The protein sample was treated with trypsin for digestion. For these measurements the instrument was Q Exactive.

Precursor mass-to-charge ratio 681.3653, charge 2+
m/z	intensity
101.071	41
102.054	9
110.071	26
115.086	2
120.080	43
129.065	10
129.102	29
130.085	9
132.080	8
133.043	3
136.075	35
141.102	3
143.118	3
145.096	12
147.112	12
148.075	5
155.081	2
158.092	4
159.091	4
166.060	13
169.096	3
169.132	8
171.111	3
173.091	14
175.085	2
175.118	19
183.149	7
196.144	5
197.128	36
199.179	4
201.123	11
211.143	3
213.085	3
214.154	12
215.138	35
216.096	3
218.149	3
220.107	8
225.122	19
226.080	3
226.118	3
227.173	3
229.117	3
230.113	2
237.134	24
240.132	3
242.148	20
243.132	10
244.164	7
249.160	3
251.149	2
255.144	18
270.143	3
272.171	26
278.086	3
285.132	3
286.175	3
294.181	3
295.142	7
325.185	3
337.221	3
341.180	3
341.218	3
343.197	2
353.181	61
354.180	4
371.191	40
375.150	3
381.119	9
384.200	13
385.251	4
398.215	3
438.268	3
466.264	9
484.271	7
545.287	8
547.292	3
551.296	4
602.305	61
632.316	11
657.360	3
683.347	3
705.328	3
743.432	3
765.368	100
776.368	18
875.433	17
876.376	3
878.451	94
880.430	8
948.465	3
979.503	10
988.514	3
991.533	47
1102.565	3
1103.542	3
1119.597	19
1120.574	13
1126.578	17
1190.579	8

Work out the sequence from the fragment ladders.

The neutral mass is 1360.716 Da for the 2+ precursor at m/z 681.3653.

y series, read from the C-terminus, starting from water plus a proton (19.018):
y1 175.118: +156.100 = R
y2 272.171: +97.053 = P
y3 385.251: +113.080 = L/I
y4 545.287: +160.036 = C(+57.02)
y5 602.305: +57.018 = G
y6 765.368: +163.063 = Y
y7 878.451: +113.083 = L/I
y8 991.533: +113.082 = L/I
y9 1119.597: +128.064 = Q
Subtracting the last y ion from MH+: 242.13 = maybe E + L/I, or K + N; order not shown

Beginning at a proton (1.007), read the b ions from the N-terminus:
b2 243.132: +242.125 = maybe E + L/I, or K + N; order not shown
b3 371.191: +128.059 = Q
b4 484.271: +113.080 = L/I

Putting the steps together: <242.125>QLLYGC(+57.02)LPR. This is not a full sequence. Any L could be I.

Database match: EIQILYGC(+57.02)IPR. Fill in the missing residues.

242.125 = EI (calculated 242.127)
Calculated mass 1360.717 Da; observed 1360.716 Da.

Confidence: confident
Peak identities: 175.118 (y1), 272.171 (y2), 385.251 (y3), 545.287 (y4), 602.305 (y5), 765.368 (y6), 878.451 (y7), 991.533 (y8), 1119.597 (y9), 243.132 (b2), 371.191 (b3), 484.271 (b4), 158.092 (y1-NH3), 255.144 (y2-NH3), 1102.565 (y9-NH3), 225.122 (b2-H2O), 353.181 (b3-H2O), 466.264 (b4-H2O), 102.054 (a1), 215.138 (a2), 343.197 (a3), 183.149 (int. IP-CO), 199.179 (int. IL-CO), 211.143 (int. IP), 214.154 (int. IQ-CO), 227.173 (int. IL), 242.148 (int. IQ), 381.119 (int. YGC(+57.02)), 101.071 (imm Q), 133.043 (imm C(cam)), 136.075 (imm Y)